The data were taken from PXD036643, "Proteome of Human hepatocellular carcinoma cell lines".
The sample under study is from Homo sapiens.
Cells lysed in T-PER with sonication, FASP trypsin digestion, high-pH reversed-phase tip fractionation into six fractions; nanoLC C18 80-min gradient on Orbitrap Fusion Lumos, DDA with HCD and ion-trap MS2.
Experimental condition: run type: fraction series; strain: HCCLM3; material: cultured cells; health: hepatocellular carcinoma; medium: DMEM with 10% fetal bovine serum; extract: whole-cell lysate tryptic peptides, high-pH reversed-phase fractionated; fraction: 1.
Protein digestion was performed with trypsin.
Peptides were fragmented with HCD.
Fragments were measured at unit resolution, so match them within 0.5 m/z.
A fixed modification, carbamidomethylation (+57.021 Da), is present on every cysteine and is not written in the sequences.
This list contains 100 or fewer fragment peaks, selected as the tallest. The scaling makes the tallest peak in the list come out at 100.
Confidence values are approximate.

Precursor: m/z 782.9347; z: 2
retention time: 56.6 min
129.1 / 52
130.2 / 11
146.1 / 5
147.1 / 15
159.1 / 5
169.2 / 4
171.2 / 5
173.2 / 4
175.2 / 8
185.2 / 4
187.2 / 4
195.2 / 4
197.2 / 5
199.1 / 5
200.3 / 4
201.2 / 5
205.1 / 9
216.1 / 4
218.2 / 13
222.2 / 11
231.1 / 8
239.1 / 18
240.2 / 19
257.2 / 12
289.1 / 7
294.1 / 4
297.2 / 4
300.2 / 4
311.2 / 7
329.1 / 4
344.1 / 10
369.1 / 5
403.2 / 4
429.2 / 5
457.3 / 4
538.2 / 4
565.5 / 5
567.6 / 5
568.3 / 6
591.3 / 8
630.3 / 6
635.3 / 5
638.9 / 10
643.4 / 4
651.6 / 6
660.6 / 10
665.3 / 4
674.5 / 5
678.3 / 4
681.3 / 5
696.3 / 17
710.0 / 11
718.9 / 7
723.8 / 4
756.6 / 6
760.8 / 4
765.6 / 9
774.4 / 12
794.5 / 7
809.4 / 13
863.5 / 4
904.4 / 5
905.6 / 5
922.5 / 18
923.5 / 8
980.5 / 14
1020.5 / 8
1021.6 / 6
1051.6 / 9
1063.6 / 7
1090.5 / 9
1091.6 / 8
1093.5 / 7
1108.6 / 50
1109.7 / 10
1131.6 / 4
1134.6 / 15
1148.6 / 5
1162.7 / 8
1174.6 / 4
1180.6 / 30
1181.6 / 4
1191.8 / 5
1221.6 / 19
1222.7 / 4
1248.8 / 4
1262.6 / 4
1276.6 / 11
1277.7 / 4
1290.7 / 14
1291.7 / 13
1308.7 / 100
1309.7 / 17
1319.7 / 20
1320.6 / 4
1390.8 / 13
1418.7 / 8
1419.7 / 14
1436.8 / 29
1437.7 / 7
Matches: no peptide assigned
Measured neutral mass: 1563.855 Da